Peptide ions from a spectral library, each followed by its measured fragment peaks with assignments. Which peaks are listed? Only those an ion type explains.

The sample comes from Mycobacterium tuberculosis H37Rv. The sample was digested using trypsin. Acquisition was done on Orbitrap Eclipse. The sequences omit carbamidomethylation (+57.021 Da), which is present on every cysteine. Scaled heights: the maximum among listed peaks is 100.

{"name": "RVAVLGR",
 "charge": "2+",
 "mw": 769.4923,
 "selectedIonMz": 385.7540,
 "ms2": [[112.086,14,"Imm-R-17"],[157.108,8,"y1-18"],[158.092,32,"y1-17"],[175.118,100,"y1"],[215.114,9,"y2-17"],[239.151,11,"b2-17"],[328.198,11,"y3-17"],[345.224,10,"y3"],[377.238,28,"prec-17(2+)"],[398.289,8,"a4"],[409.257,8,"b4-17"],[426.280,15,"b4"],[515.328,25,"y5"],[614.393,17,"y6"]]}
How sure: good

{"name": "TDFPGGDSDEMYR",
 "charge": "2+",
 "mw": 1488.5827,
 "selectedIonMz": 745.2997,
 "ms2": [[120.081,35,"Imm-F"],[136.076,5,"Imm-Y"],[155.081,5,"internal-PG"],[175.119,14,"y1"],[189.087,10,"a2"],[217.082,25,"b2"],[327.131,7,"internal-PGGD"],[332.112,5,"internal-SDE"],[554.727,5,"y10-18(2+)"],[563.730,100,"y10(2+)"],[598.267,13,"y4"],[637.264,10,"y11(2+)"],[713.301,5,"y5"],[800.327,14,"y6"],[915.355,8,"y7"],[972.377,19,"y8"],[1029.397,61,"y9"],[1126.451,80,"y10"]]}
How sure: firm